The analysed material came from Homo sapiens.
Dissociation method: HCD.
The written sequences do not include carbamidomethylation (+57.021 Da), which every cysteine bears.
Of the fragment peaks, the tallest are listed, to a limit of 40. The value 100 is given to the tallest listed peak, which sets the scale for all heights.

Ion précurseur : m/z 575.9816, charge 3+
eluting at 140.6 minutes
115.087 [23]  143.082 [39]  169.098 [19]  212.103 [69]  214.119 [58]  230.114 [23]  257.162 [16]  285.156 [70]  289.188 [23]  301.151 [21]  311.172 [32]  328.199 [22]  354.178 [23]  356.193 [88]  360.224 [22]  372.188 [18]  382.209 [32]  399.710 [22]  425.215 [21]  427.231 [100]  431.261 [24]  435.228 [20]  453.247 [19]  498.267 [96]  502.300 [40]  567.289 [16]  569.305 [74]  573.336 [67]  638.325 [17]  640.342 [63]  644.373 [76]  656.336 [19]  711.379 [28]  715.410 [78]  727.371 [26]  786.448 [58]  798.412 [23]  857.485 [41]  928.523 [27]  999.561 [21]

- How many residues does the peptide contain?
  It has 21 residues.

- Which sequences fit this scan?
  1) GGVSAAAAAAAAAAAAARQAK (90%)

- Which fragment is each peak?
  AA-CO internal = 115.087, AA internal = 143.082, b3 = 214.119, b4 = 301.151, b5-H2O = 354.178, b5 = 372.188, b6-H2O = 425.215, y4 = 502.300, b8-H2O = 567.289, y5 = 573.336, b9-H2O = 638.325, y6 = 644.373, b9 = 656.336, y7 = 715.410, b10 = 727.371, y8 = 786.448, b11 = 798.412, y9 = 857.485, y10 = 928.523, y11 = 999.561

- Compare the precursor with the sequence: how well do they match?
  Since the calculated m/z is 575.9833, the error works out to -3.0 ppm.